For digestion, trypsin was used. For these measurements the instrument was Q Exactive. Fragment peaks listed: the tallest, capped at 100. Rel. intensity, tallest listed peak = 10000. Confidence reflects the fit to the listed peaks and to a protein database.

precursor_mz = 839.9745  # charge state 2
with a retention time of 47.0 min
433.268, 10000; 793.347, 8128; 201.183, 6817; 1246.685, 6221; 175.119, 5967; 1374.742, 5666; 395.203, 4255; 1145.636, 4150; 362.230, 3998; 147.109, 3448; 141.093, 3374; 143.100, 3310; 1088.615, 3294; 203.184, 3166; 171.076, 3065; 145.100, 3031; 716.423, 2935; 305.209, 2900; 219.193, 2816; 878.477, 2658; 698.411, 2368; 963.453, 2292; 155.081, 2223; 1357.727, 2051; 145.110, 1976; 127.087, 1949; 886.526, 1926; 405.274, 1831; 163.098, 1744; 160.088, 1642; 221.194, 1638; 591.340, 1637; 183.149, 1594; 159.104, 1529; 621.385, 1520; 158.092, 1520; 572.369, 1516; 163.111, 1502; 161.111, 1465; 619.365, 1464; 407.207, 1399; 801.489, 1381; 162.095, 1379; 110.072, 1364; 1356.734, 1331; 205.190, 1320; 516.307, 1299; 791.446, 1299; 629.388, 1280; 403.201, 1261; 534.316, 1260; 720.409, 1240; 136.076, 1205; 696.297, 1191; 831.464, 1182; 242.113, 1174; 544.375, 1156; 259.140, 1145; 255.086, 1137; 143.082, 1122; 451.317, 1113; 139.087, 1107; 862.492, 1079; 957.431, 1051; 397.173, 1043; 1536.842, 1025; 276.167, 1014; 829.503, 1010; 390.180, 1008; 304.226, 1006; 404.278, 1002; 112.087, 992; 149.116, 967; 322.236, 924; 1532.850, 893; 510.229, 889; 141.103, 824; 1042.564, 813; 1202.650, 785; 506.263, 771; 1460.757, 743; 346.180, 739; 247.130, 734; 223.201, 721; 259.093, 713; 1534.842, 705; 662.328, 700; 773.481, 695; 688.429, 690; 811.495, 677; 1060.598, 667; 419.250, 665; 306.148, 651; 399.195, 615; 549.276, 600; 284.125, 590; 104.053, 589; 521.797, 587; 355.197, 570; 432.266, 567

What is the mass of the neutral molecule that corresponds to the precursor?
1677.934 Da, i.e. (m/z − 1.00728) × 2.

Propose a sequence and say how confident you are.
[iTRAQ8plex]-QTGPISATLVMTR (prob. 99%)

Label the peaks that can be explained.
[(104.053, "M immonium"), (112.087, "R-NH3 immonium"), (158.092, "y1-NH3"), (175.119, "y1"), (259.140, "y2-NH3"), (276.167, "y2"), (355.197, "internal GPIS"), (390.180, "y3-NH3"), (405.274, "a1"), (407.207, "y3"), (433.268, "b1"), (516.307, "b2-H2O"), (534.316, "b2"), (591.340, "b3"), (619.365, "y5"), (720.409, "y6"), (791.446, "y7"), (831.464, "parent-NH3^2"), (878.477, "y8"), (1060.598, "b8"), (1088.615, "y10"), (1145.636, "y11"), (1246.685, "y12")]

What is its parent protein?
Fibulin-5 (FBLN5, Q9UBX5), residues 396 to 408.

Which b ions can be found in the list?
b1, b2, b3 and b8.

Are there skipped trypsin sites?
Zero.

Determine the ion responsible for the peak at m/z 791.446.
At m/z 791.446 the ion is y7, which denotes the last 7 residues (ATLVMTR), charge 1+.